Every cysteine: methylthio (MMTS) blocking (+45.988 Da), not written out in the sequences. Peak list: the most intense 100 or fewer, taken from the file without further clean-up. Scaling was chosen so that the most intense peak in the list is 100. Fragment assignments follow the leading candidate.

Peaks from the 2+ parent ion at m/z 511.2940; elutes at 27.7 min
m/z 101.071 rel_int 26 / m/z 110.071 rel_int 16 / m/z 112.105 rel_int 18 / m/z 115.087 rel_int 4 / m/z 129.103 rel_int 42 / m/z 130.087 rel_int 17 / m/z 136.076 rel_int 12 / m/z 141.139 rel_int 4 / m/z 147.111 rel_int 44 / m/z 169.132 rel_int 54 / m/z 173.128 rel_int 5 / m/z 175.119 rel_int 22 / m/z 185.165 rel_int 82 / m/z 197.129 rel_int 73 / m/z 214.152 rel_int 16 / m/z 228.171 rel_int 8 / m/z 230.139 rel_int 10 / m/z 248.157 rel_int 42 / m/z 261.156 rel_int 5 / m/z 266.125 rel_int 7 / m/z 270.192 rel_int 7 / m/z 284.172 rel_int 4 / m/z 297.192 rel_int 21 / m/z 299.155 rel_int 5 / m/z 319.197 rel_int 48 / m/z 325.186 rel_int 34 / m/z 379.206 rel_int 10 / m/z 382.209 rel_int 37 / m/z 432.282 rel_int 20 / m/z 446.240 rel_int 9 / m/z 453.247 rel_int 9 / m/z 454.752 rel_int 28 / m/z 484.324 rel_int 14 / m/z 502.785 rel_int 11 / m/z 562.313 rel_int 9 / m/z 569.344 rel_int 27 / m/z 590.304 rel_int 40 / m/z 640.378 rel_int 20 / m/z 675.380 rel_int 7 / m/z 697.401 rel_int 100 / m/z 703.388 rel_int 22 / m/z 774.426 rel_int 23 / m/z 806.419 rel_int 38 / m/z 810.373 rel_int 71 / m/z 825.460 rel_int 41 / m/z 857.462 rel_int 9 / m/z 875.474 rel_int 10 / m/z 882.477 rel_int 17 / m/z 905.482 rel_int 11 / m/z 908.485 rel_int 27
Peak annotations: y1 +K at 147.111, y3 +AT at 319.197, y4 +I at 432.282, y5 +H at 569.344, y6 +A at 640.378, y7 +G at 697.401, y8 +Q at 825.460, y9 +G at 882.477, b2 +(+26.02)-IG at 197.129, b3 +Q at 325.186, b4 +G at 382.209, b5 +A at 453.247, b6 +H at 590.304, b7 +I at 703.388, b8 +A at 774.426, b9 +T at 875.474, y1-H2O at 129.103, y1-NH3 at 130.087, b8-NH3^2+ at 379.206, b9-H2O at 857.462, a2 at 169.132, a3 at 297.192, a6 at 562.313, parent-NH3^2+ at 502.785, int(GAH) at 266.125, imm. Q at 101.071, imm. H at 110.071
Hits:
* (+26.02)-IGQGAHIATK (80%)

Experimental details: The sample was digested using trypsin. The instrument used was LTQ Orbitrap Elite.